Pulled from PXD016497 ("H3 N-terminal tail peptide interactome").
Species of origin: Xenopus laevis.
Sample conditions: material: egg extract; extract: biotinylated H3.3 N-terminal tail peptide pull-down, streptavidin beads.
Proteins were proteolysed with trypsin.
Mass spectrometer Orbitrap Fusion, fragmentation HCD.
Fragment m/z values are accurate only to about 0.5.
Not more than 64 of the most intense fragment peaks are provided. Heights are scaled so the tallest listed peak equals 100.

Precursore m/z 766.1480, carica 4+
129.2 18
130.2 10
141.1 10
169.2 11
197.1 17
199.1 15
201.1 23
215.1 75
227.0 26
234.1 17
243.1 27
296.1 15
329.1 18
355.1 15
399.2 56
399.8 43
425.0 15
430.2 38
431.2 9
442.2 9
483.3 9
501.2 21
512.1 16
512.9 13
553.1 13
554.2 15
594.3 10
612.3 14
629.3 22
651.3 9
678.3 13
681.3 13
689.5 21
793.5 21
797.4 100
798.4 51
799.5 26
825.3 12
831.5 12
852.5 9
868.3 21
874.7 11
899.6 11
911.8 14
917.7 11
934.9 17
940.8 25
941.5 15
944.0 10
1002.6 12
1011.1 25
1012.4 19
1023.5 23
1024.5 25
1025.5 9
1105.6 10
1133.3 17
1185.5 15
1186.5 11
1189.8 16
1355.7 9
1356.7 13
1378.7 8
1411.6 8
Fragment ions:
y2 +SK 234.1
y4 +PV 430.2
y5 +A 501.2
y6 +Q 629.3
y8 +PA 797.4
y8++ 399.2
y10 +PE 1023.5
y14++ 689.5
y18++ 917.7
y24++ 1189.8
y28+++ 940.8
b2 +EL 243.1
b13 1356.7
b22++ 1133.3
y5-H2O 483.3
b3-H2O 296.1
b5-NH3 554.2
b10-H2O 1024.5
a2 215.1
y4 isotope 431.2
y8 isotope 798.4
Top candidate: ELAEQLGLSTADKEKAPGAEPEPAQAPVSK - 99%
Mods: none
Theoretical neutral mass: 3060.5615 Da
Error: +0.4 ppm
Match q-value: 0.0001
Source protein: Eukaryotic translation initiation factor 3 subunit G-B (eif3g-b, Q641B2)
Residues: 168-197
Residues whose order the peaks leave open: E1-L2, A3-L6, G7-D12, E14-A16, P17-E20, P21-E22, P23-A24, P27-V28, S29-K30